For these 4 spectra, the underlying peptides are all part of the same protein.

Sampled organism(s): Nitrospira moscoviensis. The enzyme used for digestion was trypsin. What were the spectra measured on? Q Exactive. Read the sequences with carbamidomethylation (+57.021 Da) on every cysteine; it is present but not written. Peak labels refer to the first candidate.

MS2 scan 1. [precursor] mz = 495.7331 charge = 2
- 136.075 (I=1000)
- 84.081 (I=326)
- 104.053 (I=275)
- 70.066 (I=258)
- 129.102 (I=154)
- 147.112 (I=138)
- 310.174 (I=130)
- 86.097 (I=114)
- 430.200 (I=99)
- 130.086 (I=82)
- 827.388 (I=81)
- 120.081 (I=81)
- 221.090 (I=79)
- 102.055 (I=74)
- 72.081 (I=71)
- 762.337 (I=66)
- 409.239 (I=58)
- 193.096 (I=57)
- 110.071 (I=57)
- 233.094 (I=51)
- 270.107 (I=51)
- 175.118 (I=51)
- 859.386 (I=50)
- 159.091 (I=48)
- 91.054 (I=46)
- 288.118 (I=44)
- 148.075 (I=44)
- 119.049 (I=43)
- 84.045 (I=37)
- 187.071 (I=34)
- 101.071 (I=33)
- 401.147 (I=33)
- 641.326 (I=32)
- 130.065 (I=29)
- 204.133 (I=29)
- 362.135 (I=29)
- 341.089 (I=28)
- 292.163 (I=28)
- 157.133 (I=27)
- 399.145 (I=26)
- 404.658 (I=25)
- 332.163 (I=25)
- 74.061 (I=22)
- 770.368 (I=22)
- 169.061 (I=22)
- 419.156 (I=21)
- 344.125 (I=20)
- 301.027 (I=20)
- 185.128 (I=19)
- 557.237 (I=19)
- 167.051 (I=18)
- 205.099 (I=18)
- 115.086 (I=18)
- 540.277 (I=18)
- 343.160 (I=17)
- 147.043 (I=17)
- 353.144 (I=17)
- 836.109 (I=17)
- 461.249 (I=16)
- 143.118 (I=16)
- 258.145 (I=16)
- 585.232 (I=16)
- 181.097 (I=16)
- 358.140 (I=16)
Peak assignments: 147.112 (y1 +K) | 310.174 (y2 +Y) | 409.239 (y3 +V) | 540.277 (y4 +M) | 641.326 (y5 +T) | 770.368 (y6 +E) | 827.388 (y7 +G) | 221.090 (b2 +YG) | 129.102 (y1-H2O) | 130.086 (y1-NH3) | 292.163 (y2-H2O) | 193.096 (a2) | 169.061 (int GE-H2O) | 187.071 (int GE) | 205.099 (int TM-CO) | 233.094 (int TM) | 270.107 (int GET-H2O) | 288.118 (int GET) | 332.163 (int TMV) | 344.125 (int ETM-H2O) | 362.135 (int ETM) | 419.156 (int GETM) | 72.081 (V immonium) | 84.045 (E-H2O immonium) | 84.081 (K-NH3 immonium) | 102.055 (E immonium) | 104.053 (M immonium) | 136.075 (Y immonium)
What it could be:
1) YGETMVYK, 99%
Likely interfering peptide: MPGDEWQK, 2+, precursor 495.72. Ions: 401.147 (b4) | 461.249 (y3) | 762.337 (y6) | 859.386 (y7)

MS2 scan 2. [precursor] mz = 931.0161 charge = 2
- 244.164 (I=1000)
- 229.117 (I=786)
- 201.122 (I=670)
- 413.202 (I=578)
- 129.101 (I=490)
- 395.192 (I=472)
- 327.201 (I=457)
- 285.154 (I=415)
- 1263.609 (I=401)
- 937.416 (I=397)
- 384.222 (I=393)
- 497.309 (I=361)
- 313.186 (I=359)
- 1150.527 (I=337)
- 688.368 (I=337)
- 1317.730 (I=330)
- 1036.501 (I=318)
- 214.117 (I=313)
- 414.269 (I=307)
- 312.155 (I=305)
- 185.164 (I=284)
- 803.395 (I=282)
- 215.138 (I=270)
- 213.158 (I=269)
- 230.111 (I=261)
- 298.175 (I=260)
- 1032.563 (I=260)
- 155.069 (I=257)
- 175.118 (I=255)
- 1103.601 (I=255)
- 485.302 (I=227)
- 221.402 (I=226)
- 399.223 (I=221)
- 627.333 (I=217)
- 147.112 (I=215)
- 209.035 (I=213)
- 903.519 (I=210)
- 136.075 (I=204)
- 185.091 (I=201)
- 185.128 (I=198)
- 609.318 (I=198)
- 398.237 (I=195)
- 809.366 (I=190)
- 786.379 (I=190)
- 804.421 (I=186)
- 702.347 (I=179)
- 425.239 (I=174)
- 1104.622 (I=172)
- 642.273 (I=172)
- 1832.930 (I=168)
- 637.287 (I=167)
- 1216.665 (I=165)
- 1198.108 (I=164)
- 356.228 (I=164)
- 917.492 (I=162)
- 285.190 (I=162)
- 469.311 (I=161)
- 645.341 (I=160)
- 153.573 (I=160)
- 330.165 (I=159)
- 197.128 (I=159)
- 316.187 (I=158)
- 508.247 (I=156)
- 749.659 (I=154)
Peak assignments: 147.112 (y1 +K) | 244.164 (y2 +P) | 414.269 (y4 +GL) | 485.302 (y5 +A) | 903.519 (y9) | 1032.563 (y10 +E) | 1103.601 (y11 +A) | 1317.730 (y13 +TL) | 229.117 (b2 +DI) | 330.165 (b3 +T) | 645.341 (b6 +TLT) | 129.101 (y1-H2O) | 312.155 (b3-H2O) | 413.202 (b4-H2O) | 627.333 (b6-H2O) | 201.122 (a2) | 298.175 (int ITT-H2O) | 316.187 (int ITT)
What it could be:
1) DITTLTLAESAFLAGLPK, 99%

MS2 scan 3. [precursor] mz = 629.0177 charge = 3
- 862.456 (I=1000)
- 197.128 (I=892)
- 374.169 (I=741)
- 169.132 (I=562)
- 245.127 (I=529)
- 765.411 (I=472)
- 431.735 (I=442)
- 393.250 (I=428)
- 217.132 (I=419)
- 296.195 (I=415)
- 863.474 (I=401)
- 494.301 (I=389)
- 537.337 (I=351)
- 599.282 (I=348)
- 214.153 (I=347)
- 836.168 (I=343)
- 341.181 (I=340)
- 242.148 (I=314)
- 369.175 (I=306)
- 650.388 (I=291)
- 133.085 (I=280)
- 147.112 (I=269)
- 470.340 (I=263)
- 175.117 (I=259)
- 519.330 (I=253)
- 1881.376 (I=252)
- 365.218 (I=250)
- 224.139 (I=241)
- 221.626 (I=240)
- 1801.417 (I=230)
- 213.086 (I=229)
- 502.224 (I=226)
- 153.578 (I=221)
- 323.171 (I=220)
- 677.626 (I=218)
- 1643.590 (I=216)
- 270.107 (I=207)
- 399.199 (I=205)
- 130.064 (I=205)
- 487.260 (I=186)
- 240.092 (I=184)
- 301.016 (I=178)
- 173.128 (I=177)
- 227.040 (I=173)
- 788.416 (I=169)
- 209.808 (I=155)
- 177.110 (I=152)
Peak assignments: 147.112 (y1 +K) | 393.250 (y3 +FV) | 197.128 (y3^2+) | 494.301 (y4 +T) | 650.388 (y6 +GV) | 765.411 (y7 +D) | 862.456 (y8 +P) | 431.735 (y8^2+) | 242.148 (b2 +QL) | 537.337 (b5 +PVV) | 224.139 (b2-H2O) | 519.330 (b5-H2O) | 214.153 (a2) | 270.107 (int PDG) | 296.195 (int PVV) | 369.175 (int PDGV) | 374.169 (int PFE)
What it could be:
1) QLPVVPFEIPDGVTFVK, 99%

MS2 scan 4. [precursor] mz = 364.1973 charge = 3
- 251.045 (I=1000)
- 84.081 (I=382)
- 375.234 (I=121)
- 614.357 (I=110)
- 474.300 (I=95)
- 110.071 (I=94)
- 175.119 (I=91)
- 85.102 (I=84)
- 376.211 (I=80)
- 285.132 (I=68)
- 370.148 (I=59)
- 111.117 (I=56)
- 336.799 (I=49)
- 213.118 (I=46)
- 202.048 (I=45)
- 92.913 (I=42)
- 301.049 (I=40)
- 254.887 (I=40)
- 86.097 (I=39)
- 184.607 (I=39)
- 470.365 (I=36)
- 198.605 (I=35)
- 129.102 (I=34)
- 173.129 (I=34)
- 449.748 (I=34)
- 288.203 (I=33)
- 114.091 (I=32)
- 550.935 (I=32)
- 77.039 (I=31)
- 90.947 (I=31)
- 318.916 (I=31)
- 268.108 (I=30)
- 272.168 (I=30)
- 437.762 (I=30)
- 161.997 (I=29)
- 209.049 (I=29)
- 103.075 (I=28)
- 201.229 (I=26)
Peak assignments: 175.119 (y1 +R) | 288.203 (y2 +L) | 375.234 (y3 +S) | 474.300 (y4 +V) | 198.605 (b3-NH3^2+) | 84.081 (K-NH3 immonium) | 86.097 (L/I immonium) | 110.071 (H immonium)
What it could be:
1) KFHGM[Oxidation]VSLR, 99%

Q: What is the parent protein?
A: Penicillin-binding protein 1A (mrcA, A0A0K2GID9).

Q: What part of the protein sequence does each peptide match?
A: DITTLTLAESAFLAGLPK (205-222), YGETMVYK (292-299), KFHGMVSLR (530-538), QLPVVPFEIPDGVTFVK (724-740).

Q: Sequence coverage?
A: 6% coverage, from 52 of 800 residues.